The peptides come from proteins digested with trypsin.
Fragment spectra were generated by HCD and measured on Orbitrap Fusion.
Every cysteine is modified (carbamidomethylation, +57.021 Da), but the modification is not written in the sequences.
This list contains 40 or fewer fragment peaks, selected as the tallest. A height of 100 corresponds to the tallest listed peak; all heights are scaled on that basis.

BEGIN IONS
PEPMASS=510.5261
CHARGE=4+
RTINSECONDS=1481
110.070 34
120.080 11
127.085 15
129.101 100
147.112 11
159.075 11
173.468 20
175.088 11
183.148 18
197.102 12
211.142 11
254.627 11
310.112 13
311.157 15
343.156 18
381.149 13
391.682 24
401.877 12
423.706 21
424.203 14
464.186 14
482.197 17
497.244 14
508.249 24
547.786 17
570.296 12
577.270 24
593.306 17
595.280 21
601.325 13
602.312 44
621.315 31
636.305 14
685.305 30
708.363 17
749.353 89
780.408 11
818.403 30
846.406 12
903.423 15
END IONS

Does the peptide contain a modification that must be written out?
No modification to report.

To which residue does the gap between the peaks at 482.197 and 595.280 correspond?
That is a gap of 113.083, so it matches leucine or isoleucine (L/I) (residue mass 113.084).

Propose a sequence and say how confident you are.
GDHATILKPLANTHANTHK
Match probability: 0.99
Next best: n/a

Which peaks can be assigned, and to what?
ion	m/z
y1	147.112
y5	570.296
y9++	497.244
y11++	602.312
y11+++	401.877
b3	310.112
b4	381.149
b5	482.197
b6	595.280
b7	708.363
y1-H2O	129.101
y11-H2O++	593.306
b5-H2O	464.186
b6-H2O	577.270
Imm-H	110.070